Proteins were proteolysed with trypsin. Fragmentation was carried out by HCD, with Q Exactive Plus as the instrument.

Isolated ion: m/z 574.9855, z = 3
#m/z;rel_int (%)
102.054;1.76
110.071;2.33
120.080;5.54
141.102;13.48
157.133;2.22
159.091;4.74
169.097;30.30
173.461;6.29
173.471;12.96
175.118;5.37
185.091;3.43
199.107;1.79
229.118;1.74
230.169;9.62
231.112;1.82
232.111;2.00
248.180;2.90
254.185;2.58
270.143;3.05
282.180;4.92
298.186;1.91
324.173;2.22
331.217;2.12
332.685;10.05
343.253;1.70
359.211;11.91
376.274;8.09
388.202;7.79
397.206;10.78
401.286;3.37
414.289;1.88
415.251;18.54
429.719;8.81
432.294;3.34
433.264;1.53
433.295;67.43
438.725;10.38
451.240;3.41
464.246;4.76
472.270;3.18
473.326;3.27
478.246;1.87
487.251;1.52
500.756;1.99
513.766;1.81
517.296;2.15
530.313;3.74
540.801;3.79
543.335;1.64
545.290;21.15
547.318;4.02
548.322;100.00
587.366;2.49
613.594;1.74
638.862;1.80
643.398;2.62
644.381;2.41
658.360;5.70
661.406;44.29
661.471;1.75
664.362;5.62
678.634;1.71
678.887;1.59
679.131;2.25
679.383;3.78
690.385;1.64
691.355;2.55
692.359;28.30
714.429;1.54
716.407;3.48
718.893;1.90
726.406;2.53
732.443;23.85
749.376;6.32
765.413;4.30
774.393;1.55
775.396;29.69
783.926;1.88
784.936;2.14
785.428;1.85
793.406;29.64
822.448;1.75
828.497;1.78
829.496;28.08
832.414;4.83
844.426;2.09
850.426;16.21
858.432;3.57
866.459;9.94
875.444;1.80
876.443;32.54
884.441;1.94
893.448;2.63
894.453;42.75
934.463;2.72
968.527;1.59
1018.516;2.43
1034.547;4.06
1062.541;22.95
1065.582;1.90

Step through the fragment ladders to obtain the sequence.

Converting the precursor at m/z 574.9855 (3+) to neutral mass gives 1721.935 Da.

y ladder as read from the C-terminus, with water plus a proton (19.018) as the base:
y1 376.274: +357.256 = K(+229.16)
y2 433.295: +57.021 = G
y3 548.322: +115.027 = D
y4 661.406: +113.084 = L/I
y5 732.443: +71.037 = A
y6 829.496: +97.053 = P
Final y -> MH+: 893.45 = a gap (residues unknown)

Series: b; read from: N-terminus; start: a proton (1.007):
b1 359.211: +358.204 = E with the terminal +229.16
b2 545.290: +186.079 = W
b3 692.359: +147.069 = F
b4 793.406: +101.047 = T
b5 894.453: +101.047 = T
b7 1062.541: +168.088 = a gap (could be A + P, in either order)

Record: peptide (+229.16)-EWFTTPAIDGK(+229.16), matched; mass 1721.939 Da, calculated. Note that the steps do not separate L from I.

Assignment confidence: very high, 99%
Fragment assignments:
mz,ion
102.05,imm(E)
120.08,imm(F)
141.10,int(PA-CO)
159.09,imm(W)
169.10,int(PA)
199.11,int(TP)
229.12,int(ID)
230.17,tag ion
270.14,int(TPA)
282.18,int(PAI)
331.22,a1
359.21,b1
376.27,y1
397.21,int(PAID)
415.25,y6++
433.30,y2
517.30,a2
530.31,y3-H2O
545.29,b2
548.32,y3
643.40,y4-H2O
644.38,y4-NH3
661.41,y4
664.36,a3
692.36,b3
714.43,y5-H2O
732.44,y5
765.41,a4
775.40,b4-H2O
793.41,b4
829.50,y6
866.46,a5
876.44,b5-H2O
894.45,b5
1034.55,a7
1062.54,b7
Likely co-fragmented peptide: (+229.16)-NQWPELMHALVR, charge 3, m/z 574.98; its peaks: y1 175.12, b2 472.27, y6 726.41, b5 884.44, y8 968.53, y9 1065.58